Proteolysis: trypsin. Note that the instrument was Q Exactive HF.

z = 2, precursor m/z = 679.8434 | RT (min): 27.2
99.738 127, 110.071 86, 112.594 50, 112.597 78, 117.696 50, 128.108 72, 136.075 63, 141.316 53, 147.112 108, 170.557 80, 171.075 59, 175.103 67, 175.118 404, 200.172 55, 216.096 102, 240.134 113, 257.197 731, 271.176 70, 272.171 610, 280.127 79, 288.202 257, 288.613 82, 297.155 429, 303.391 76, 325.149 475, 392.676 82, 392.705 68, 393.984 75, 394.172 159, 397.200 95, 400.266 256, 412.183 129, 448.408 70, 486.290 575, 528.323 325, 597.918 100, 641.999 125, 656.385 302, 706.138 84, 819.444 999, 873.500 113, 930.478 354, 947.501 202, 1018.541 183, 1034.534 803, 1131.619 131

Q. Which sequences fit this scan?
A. [Gln->pyro-Glu]-QNVSQYQQKPR
Estimated probability: 99%
Other candidates: none found

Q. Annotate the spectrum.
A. 136.075 is Imm-Y | 175.118 is y1 | 216.096 is int(SQ) | 272.171 is y2 | 297.155 is a3 | 325.149 is b3 | 394.172 is b4-H2O | 400.266 is y3 | 412.183 is b4 | 528.323 is y4 | 656.385 is y5 | 819.444 is y6 | 930.478 is y7-NH3 | 947.501 is y7 | 1034.534 is y8

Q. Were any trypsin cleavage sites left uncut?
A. None present.

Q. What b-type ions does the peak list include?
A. b3 and b4.

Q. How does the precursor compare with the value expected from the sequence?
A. Since the calculated m/z is 679.8442, the error works out to -1.2 ppm.